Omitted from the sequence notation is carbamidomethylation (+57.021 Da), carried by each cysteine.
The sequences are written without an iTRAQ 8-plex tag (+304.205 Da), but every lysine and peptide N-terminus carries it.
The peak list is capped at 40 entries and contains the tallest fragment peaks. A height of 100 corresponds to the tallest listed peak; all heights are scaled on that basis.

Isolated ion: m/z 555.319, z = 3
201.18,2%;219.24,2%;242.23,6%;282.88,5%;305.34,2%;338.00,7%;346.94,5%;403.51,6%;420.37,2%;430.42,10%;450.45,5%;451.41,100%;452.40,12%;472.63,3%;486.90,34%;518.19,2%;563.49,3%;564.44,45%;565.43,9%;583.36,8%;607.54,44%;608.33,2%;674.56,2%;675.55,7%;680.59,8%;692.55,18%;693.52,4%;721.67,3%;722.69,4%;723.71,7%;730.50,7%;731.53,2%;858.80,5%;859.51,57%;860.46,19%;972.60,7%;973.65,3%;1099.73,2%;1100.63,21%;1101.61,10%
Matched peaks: [(451.41, "y1"), (564.44, "y2"), (282.88, "y2++"), (692.55, "y3"), (346.94, "y3++"), (403.51, "y4++"), (420.37, "b1"), (583.36, "b2"), (730.50, "b3"), (859.51, "b4"), (430.42, "b4++"), (972.60, "b5"), (486.90, "b5++"), (1100.63, "b6"), (607.54, "b7++"), (674.56, "y3-H2O"), (675.55, "y3-NH3"), (452.40, "y1 M+1"), (565.43, "y2 M+1"), (693.52, "y3 M+1"), (731.53, "b3 M+1"), (860.46, "b4 M+1"), (973.65, "b5 M+1"), (1101.61, "b6 M+1")]
Match: DYFEIQIK
Confidence: almost certain, 99%
Modified residues: only the fixed ones
Molecular formula: C64[13C]14H122N16[15N]2O21
Calculated mass: 1662.9442 Da
Bond coverage: 7 of 7
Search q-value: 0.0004
Order not fixed by the main ion series: none

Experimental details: Source organism: Rattus rattus. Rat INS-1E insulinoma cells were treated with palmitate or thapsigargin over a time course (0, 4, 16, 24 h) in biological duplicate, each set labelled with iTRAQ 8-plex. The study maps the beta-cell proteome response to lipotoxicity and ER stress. Experimental condition: material: INS-1E insulinoma cells; strain: INS-1E. The enzyme used for digestion was trypsin. For these measurements the instrument was LTQ Orbitrap Velos and fragmentation was done by CID. The fragment scans are low resolution (about ±0.5 m/z).